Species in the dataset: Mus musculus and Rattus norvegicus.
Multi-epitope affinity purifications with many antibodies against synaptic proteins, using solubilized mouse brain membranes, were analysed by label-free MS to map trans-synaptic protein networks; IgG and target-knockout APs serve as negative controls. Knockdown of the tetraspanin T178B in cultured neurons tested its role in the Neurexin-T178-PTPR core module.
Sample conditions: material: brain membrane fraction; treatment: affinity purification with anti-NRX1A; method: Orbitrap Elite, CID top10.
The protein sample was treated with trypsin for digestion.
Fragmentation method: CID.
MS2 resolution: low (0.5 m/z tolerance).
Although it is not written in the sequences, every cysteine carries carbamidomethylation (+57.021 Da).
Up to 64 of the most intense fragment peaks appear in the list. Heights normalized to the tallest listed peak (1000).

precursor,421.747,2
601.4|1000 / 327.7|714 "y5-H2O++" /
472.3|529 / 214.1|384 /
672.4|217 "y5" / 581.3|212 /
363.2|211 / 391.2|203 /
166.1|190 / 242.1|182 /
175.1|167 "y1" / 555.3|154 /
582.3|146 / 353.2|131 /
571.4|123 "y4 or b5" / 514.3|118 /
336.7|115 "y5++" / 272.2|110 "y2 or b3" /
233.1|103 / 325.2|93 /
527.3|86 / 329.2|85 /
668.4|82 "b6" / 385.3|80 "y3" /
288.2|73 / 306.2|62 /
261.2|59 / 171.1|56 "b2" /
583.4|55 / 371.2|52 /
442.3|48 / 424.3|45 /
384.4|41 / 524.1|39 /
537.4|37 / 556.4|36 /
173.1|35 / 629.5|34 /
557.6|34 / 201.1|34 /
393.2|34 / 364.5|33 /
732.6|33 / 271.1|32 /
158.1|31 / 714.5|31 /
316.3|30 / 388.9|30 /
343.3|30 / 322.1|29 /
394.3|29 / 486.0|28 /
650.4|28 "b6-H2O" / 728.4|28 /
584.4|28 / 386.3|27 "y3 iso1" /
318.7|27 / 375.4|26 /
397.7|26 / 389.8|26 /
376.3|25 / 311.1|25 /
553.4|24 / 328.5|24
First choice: LGTWLPR 45% / QIQANLR 5% / other 50%
Different peptides fit this precursor.